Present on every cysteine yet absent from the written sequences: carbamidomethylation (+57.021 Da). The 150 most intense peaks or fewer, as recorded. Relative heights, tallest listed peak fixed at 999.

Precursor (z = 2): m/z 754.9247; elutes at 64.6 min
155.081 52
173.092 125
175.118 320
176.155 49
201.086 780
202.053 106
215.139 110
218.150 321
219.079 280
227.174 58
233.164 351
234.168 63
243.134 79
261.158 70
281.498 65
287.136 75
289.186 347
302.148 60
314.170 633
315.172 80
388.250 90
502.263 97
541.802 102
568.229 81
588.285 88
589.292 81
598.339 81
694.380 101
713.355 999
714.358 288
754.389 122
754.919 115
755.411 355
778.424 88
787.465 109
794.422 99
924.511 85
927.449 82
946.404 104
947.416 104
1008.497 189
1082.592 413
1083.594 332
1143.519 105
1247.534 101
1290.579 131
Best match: AELITGHSQALVAAK, 99%
Mods: none | Elemental formula: C66H113N19O21 | Theoretical neutral mass: 1507.8358 Da | Precursor mass error: -0.7 ppm | Explained intensity: 48% | Bond coverage: 9 of 14 | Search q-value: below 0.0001 | Protein match: Hedgehog/Intein (Hint) domain-containing protein (SPO2161, Q5LRG7) | Residues: 242-256 | Organism: Ruegeria pomeroyi
Peak identities: [(218.150, "y2"), (289.186, "y3"), (388.250, "y4"), (787.465, "y8"), (924.511, "y9"), (1082.592, "y11"), (541.802, "y11 2+"), (598.339, "y12 2+"), (201.086, "b2"), (314.170, "b3"), (1008.497, "b10"), (173.092, "a2"), (754.919, "prec 2+"), (215.139, "IT internal"), (227.174, "LI internal"), (243.134, "EL internal"), (287.136, "SQA internal"), (315.172, "b3 iso1"), (1083.594, "y11 iso1")]

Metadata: The study's record names Alteromonas macleodii and Ruegeria pomeroyi DSS-3. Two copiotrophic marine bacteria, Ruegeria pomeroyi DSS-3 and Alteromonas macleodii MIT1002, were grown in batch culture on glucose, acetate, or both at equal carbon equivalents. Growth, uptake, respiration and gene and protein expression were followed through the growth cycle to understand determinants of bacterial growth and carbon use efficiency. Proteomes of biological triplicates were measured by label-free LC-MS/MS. Conditions of this sample: strain: DSS-3; material: cells; medium: acetate. Digestion: trypsin. What were the spectra measured on? Orbitrap Fusion.